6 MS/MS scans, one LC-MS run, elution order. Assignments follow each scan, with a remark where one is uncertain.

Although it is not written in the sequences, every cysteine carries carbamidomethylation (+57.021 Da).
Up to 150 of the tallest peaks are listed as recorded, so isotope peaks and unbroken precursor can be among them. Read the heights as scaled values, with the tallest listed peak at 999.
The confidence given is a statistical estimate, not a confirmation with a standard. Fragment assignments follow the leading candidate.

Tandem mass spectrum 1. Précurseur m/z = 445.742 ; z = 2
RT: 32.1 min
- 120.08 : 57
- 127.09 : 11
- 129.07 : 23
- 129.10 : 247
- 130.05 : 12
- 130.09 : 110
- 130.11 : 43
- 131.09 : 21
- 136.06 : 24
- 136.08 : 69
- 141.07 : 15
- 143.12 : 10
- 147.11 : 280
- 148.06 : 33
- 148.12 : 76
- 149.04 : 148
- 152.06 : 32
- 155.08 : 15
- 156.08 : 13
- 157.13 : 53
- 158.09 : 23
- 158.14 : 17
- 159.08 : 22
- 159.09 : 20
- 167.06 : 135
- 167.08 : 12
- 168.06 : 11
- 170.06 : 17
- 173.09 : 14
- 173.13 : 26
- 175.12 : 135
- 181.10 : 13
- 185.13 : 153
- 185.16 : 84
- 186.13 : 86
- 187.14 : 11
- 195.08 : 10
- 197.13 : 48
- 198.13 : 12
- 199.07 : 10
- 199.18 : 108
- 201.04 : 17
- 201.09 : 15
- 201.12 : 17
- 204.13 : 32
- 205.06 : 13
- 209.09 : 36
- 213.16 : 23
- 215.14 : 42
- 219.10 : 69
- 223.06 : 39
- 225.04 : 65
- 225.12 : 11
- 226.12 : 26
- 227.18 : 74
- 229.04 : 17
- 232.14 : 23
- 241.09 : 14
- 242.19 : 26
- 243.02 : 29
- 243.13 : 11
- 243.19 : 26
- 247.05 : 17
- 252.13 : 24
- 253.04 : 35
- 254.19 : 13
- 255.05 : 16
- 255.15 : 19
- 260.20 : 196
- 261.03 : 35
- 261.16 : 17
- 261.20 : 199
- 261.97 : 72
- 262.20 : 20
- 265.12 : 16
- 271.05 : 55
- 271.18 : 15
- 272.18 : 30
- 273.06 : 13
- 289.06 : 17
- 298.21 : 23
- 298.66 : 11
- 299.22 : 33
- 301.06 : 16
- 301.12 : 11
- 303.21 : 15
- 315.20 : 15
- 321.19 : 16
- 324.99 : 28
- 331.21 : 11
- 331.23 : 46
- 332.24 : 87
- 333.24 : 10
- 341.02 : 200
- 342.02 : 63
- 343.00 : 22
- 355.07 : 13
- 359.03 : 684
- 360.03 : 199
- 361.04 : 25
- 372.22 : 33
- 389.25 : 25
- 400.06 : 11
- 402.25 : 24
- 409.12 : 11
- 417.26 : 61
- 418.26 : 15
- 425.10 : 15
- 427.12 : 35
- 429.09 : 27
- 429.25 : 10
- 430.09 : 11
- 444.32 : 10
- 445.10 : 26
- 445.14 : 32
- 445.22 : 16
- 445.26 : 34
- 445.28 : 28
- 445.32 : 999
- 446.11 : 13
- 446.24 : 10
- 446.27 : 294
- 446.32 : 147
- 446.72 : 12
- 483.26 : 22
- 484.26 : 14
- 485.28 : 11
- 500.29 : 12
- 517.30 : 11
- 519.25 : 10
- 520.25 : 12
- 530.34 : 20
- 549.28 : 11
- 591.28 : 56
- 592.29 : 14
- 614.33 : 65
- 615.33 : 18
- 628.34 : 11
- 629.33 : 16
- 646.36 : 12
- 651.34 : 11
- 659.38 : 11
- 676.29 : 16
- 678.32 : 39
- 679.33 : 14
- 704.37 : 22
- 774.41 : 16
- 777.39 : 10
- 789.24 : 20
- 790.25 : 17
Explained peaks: 175.12 y1; 185.16 a2; 614.33 y6-CH4SO; 678.32 y6; 402.25 y4; 232.14 y2; 158.09 y1-NH3; 213.16 b2; 615.33 y6-CH4SO isotope; 679.33 y6 isotope; 485.28 y5-CH4SO; 331.21 y3; 549.28 y5; 777.39 y7
What it could be:
1. LVEM[+15.9949]AVGR (prob. 0.30)

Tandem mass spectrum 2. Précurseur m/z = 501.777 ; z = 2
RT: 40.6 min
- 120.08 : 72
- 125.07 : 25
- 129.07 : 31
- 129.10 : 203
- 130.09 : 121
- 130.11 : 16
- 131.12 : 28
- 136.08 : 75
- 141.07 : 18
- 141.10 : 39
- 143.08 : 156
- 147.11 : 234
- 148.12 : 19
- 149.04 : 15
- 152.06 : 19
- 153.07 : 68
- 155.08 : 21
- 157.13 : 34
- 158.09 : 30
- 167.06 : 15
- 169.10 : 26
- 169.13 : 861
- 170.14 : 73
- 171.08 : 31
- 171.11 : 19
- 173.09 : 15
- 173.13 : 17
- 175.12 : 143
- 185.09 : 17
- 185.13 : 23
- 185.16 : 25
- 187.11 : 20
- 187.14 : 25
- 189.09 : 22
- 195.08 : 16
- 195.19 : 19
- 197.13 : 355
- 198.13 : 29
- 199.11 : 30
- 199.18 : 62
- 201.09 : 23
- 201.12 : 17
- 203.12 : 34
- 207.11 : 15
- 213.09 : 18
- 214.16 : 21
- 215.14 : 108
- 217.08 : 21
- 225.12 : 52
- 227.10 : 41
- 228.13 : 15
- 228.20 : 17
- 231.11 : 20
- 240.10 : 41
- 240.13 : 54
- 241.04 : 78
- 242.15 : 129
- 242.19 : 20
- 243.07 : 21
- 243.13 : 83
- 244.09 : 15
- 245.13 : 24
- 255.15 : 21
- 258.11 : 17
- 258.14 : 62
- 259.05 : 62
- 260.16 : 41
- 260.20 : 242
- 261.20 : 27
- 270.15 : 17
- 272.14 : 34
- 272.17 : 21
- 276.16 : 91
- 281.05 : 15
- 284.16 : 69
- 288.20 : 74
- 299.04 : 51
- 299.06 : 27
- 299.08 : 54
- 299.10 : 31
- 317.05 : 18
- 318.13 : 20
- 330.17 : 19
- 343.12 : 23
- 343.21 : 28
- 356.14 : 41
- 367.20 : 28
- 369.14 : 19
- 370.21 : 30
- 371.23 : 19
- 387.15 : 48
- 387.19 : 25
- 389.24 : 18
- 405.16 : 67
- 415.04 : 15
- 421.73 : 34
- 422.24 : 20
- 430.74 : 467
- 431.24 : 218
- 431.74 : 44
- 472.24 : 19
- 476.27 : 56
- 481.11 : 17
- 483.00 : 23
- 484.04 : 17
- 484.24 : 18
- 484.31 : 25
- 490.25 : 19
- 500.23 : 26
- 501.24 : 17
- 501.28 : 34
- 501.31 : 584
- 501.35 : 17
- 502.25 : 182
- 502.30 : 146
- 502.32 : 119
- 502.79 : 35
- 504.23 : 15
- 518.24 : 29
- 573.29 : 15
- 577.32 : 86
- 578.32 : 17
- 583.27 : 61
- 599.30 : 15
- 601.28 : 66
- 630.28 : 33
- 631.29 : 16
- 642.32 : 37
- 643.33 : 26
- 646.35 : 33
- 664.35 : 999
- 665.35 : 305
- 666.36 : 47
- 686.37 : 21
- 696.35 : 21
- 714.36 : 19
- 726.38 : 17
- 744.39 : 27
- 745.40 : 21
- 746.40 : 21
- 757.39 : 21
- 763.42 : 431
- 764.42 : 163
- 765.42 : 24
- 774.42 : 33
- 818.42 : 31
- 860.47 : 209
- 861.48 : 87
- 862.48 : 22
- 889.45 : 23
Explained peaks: 664.35 y6; 169.13 internal PV-CO; 430.74 y8(2+); 763.42 y7; 197.13 internal PV; 665.35 y6 isotope; 260.20 y2; 147.11 y1; 431.24 y8(2+) isotope; 860.47 y8; 129.10 y1-H2O; 764.42 y7 isotope; 143.08 b2; 130.09 y1-NH3; 215.14 internal EL-CO; 861.48 y8 isotope; 577.32 y5; 243.13 internal EL; 170.14 internal PV-CO isotope; 284.16 internal PVS; 405.16 internal STSE; 601.28 internal PVSTSE; 476.27 y4; 240.13 b3; 225.12 internal EL-H2O; 666.36 y6 2nd isotope; 431.74 y8(2+) 2nd isotope; 141.10 internal AP-CO; 421.73 y8-H2O(2+); 171.08 internal ST-H2O; 198.13 internal PV isotope; 261.20 y2 isotope; 169.10 internal AP; 125.07 b2-H2O; 765.42 y7 2nd isotope; 862.48 y8 2nd isotope; 189.09 internal ST; 745.40 y7-H2O; 746.40 y7-H2O isotope; 217.08 internal SE; 242.19 y2-H2O; 187.11 internal VS; 318.13 internal TSE; 422.24 y8-H2O(2+) isotope; 148.12 y1 isotope; 472.24 internal PVSTS; 371.23 y3-H2O; 330.17 internal SEL; 389.24 y3; 578.32 y5 isotope; 130.11 y1-H2O isotope
What it could be:
1. AAPVSTSELK (prob. 0.99)
Explained intensity: 61% | Cleavages seen: 8 of 9

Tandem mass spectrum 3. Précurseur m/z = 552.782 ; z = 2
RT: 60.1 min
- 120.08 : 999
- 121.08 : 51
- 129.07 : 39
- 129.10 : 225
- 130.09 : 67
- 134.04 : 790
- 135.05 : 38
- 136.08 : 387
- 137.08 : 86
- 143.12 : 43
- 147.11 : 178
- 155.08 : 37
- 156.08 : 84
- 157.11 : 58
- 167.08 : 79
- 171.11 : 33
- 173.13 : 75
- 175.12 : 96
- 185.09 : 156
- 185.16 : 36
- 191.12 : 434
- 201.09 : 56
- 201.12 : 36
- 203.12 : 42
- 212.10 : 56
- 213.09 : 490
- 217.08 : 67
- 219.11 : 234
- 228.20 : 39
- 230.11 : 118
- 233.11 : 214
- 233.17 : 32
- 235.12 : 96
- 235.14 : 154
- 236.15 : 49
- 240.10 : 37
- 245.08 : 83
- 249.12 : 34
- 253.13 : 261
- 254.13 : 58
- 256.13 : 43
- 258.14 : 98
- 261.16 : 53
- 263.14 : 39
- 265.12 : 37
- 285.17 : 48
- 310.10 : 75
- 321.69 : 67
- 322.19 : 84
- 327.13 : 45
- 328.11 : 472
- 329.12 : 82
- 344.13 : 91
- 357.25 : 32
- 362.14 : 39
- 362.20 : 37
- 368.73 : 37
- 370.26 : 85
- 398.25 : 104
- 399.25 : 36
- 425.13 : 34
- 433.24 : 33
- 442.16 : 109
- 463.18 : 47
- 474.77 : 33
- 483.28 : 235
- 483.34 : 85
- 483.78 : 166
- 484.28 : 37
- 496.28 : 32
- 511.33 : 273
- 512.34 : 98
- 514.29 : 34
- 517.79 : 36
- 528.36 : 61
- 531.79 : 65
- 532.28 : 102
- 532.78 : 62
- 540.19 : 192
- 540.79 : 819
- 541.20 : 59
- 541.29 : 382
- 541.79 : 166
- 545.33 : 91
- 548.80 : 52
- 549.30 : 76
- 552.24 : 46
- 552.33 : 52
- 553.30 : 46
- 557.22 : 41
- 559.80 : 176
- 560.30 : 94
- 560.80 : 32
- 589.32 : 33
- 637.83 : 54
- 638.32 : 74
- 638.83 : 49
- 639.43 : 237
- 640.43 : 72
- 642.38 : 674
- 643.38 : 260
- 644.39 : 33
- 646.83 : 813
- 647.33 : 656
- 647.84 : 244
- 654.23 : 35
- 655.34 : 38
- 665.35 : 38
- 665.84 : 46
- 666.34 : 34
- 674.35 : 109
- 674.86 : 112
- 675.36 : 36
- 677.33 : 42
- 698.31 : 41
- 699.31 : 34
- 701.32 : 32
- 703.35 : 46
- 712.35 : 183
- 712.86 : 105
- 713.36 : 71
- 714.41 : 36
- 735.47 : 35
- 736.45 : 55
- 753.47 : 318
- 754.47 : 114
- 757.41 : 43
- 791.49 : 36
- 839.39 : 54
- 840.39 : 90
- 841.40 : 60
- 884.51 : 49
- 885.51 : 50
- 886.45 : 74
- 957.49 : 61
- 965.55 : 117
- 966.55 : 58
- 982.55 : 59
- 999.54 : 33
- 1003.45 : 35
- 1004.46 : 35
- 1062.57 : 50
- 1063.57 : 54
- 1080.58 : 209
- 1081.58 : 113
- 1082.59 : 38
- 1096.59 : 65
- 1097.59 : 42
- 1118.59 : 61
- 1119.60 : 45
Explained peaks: 120.08 immonium F; 642.38 y6; 191.12 a2; 643.38 y6 isotope; 219.11 b2; 129.10 y1-H2O; 147.11 y1; 545.33 y5; 886.45 y8; 130.09 y1-NH3; 321.69 y6(2+); 957.49 y9; 121.08 immonium F isotope; 463.18 b4; 757.41 y7; 644.39 y6 2nd isotope; 496.28 internal PPTSL
What it could be:
1. FAEDPPTSLK (prob. 0.90)
Explained intensity: 20% | Cleavages seen: 6 of 9

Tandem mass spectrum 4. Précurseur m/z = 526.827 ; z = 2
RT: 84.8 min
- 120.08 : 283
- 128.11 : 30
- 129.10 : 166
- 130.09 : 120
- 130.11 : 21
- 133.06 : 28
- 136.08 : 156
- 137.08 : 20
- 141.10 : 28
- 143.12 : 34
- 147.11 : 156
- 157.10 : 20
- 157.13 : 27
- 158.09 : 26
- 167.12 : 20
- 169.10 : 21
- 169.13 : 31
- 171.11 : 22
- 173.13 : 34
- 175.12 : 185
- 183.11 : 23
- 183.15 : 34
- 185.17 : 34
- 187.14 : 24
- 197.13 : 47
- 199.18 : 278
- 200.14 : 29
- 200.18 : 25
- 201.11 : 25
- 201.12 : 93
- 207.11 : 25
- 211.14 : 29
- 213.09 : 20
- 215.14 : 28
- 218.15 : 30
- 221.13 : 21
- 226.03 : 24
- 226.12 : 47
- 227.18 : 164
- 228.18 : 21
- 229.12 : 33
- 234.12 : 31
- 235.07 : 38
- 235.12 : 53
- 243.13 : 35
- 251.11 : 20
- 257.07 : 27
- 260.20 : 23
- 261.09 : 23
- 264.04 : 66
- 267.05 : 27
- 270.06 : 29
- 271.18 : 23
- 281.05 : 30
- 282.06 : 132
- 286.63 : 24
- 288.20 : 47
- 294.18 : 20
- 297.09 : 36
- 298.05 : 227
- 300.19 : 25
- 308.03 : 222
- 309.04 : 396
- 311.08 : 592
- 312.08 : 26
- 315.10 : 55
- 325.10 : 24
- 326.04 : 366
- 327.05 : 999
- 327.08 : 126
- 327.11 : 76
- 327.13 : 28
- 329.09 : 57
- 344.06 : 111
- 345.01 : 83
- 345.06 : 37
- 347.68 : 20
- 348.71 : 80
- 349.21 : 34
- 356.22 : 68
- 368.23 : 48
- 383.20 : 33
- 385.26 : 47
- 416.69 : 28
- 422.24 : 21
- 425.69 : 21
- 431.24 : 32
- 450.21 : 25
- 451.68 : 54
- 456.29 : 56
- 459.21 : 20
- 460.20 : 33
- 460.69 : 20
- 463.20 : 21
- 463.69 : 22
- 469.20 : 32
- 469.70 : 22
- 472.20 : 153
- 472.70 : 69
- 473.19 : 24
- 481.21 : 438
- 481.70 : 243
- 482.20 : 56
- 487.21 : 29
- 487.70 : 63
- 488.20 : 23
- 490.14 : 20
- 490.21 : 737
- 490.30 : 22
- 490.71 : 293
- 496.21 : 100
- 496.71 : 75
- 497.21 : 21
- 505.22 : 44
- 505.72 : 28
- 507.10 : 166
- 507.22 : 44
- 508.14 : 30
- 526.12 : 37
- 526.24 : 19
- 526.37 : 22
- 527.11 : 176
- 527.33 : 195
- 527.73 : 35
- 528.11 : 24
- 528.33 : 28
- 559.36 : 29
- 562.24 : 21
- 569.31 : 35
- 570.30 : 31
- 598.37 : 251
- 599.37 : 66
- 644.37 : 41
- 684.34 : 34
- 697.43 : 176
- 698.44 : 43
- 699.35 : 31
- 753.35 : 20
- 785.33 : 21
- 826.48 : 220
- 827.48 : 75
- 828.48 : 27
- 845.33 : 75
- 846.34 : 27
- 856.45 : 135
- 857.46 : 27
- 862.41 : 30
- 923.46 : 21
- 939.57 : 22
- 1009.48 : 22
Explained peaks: 199.18 a2; 598.37 y6; 826.48 y8; 175.12 y1; 697.43 y7; 227.18 b2; 827.48 y8 isotope; 356.22 b3; 599.37 y6 isotope; 456.29 y4; 368.23 y3-NH3; 385.26 y3; 288.20 y2; 698.44 y7 isotope; 828.48 y8 2nd isotope; 158.09 y1-NH3; 200.18 a2 isotope; 271.18 y2-NH3; 939.57 y9; 228.18 b2 isotope
What it could be:
1. LLEVAAAPLR (prob. 0.99)
Explained intensity: 16% | Cleavages seen: 8 of 9

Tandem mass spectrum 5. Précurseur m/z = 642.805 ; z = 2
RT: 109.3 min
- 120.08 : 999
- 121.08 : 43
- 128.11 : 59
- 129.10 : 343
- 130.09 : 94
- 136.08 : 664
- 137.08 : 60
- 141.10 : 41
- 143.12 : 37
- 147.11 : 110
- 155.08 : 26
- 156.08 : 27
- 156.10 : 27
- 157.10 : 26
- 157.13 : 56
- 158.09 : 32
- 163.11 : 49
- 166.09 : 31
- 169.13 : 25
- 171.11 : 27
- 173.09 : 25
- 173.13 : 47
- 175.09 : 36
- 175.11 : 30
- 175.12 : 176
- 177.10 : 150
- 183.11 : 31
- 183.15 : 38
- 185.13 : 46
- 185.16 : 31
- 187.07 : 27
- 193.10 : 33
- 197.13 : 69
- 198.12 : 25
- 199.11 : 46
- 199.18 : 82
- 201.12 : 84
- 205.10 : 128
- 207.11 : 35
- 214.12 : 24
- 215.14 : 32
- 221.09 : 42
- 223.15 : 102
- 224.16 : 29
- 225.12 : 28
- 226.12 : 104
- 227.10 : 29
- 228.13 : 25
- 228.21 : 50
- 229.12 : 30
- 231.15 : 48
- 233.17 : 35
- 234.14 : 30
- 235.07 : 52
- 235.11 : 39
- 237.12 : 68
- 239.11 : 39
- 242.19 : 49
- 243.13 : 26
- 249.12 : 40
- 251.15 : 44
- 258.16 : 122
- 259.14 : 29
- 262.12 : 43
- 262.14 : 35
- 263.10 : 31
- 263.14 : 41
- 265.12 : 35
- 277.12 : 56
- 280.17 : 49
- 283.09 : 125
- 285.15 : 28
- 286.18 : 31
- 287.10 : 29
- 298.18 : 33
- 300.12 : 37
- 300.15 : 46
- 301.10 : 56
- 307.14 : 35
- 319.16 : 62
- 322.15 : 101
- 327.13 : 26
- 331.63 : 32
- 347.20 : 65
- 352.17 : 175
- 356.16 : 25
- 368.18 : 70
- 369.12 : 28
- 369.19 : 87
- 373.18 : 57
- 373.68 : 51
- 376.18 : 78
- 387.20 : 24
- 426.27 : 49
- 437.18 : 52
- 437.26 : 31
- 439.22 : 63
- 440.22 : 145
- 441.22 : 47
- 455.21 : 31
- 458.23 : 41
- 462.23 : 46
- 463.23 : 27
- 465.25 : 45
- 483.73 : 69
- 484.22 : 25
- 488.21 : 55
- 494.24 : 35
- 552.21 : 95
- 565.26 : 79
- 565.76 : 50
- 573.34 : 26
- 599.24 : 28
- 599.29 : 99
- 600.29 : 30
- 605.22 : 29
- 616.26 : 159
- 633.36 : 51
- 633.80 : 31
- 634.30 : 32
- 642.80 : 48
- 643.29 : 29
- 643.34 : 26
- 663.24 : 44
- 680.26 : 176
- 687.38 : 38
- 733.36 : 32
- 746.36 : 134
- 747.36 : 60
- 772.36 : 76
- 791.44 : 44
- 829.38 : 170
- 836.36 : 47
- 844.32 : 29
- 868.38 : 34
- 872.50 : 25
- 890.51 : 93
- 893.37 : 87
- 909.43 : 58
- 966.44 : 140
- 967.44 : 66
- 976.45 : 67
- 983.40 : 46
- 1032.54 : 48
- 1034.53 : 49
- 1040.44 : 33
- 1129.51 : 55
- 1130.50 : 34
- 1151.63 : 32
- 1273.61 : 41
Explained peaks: 120.08 immonium F; 136.08 immonium Y; 175.12 y1; 966.44 y8; 746.36 y6; 258.16 y2-H2O; 599.29 y5; 565.26 y9(2+); 376.18 b3; 483.73 y8(2+); 967.44 y8 isotope; 347.20 y3; 319.16 b2; 747.36 y6 isotope; 137.08 immonium Y isotope; 128.11 a1; 909.43 y7; 1129.51 y9; 565.76 y9(2+) isotope; 642.80 parent(2+); 462.23 y4; 300.15 y5(2+); 121.08 immonium F isotope; 1130.50 y9 isotope; 634.30 parent-NH3(2+); 158.09 y1-NH3; 633.80 parent-H2O(2+); 455.21 y7(2+); 600.29 y5 isotope; 259.14 y2-NH3; 156.10 b1; 463.23 y4 isotope; 484.22 y8(2+) isotope
What it could be:
1. [+42.0106]-LYGYFHDATR (prob. 0.85)
Explained intensity: 36% | Cleavages seen: 8 of 9

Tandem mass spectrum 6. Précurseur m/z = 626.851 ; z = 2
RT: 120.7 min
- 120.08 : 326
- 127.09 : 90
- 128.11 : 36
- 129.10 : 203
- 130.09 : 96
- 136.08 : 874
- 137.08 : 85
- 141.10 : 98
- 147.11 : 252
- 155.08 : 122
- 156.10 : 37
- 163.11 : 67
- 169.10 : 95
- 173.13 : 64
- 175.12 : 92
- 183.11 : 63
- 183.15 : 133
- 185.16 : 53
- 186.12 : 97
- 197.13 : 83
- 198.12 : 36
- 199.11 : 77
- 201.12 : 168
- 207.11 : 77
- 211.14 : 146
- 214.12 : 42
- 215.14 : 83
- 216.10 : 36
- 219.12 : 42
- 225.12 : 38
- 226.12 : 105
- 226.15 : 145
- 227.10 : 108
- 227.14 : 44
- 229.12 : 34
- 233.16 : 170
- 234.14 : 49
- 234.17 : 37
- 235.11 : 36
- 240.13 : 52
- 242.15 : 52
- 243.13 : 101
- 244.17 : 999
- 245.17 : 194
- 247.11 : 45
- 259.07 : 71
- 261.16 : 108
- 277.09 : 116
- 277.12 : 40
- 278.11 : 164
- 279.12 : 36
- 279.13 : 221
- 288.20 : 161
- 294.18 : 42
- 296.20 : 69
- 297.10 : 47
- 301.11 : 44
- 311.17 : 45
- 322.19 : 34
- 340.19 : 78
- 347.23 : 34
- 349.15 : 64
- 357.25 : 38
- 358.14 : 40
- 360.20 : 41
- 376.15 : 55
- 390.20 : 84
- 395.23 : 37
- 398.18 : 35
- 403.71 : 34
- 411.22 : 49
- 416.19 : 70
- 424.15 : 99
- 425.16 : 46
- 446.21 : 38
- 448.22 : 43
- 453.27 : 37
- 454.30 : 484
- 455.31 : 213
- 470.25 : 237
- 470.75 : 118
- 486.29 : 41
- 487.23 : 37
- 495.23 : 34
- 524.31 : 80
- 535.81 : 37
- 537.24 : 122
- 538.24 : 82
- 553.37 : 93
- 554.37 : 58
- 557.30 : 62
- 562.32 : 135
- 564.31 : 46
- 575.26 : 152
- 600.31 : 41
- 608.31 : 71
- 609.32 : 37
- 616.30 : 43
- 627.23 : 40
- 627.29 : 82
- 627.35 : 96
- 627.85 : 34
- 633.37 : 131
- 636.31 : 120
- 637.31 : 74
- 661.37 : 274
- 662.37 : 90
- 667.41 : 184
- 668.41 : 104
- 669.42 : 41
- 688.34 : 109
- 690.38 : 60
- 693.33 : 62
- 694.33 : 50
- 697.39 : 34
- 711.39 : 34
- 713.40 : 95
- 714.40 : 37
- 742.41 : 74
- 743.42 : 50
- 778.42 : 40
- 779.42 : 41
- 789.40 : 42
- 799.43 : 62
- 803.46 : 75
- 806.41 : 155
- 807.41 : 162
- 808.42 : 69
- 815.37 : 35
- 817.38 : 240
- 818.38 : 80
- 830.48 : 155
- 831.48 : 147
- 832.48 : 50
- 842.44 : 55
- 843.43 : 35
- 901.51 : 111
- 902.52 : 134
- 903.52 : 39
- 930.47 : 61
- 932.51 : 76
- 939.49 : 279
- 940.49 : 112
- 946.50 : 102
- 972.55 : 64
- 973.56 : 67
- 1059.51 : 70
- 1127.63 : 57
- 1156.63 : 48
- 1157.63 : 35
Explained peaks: 136.08 immonium Y; 939.49 y8; 470.25 y8(2+); 279.13 y2; 201.12 b2; 470.75 y8(2+) isotope; 940.49 y8 isotope; 713.40 y6; 137.08 immonium Y isotope; 416.19 y3; 296.20 b3-H2O; 173.13 a2; 183.11 b2-H2O; 842.44 y7; 600.31 y5; 714.40 y6 isotope; 487.23 y4; 398.18 y3-H2O
What it could be:
1. ISIPELLAHPY (prob. 0.95)
Explained intensity: 18% | Cleavages seen: 8 of 10

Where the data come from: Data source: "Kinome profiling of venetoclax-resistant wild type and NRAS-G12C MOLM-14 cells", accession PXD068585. The sample under study is from Homo sapiens. Conditions of this sample: strain: MOLM-14; material: cells; genotype: NRAS G12C; extract: multiplexed kinase inhibitor bead enrichment. The sample was digested using trypsin. Tandem mass spectra were obtained on Q Exactive HF by means of HCD fragmentation.